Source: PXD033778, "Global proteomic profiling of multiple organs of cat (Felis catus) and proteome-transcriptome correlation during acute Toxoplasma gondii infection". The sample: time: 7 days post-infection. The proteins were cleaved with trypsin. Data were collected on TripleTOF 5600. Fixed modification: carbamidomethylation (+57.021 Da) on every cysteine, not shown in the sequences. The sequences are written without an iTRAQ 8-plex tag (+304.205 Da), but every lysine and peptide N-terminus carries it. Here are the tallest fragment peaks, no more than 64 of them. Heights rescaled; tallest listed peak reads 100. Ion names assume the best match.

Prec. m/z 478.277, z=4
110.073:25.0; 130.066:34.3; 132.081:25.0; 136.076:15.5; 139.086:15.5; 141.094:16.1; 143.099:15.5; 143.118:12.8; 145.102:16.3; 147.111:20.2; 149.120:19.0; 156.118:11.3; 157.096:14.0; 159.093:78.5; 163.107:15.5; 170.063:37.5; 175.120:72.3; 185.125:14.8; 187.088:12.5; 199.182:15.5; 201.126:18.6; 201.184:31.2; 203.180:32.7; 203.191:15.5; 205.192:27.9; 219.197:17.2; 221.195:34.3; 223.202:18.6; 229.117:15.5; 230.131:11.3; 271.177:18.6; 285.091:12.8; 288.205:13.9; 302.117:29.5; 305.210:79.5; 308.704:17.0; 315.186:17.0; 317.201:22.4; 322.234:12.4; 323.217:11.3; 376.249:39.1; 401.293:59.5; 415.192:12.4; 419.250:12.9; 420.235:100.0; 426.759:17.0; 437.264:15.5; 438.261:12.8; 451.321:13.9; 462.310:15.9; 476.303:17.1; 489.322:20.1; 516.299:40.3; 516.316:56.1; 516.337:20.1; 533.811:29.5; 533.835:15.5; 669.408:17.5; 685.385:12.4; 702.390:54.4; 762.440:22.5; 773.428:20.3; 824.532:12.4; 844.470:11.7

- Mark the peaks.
  y1 +R at 175.120, y2 +L at 288.205, y3 +L at 401.293, y4 +D at 516.316, y5 +W at 702.390, y6 +A at 773.428, y7 +A at 844.470, b1 +D at 420.235, b3(2+) +KV at 476.303, b4(2+) +D at 533.811, y2-NH3 at 271.177, a2 at 824.532, imm W at 159.093, cleaved tag at 305.210

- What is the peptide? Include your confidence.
  DKVDAAWDLLR (near certain)

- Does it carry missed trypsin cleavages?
  missed=1; after K2.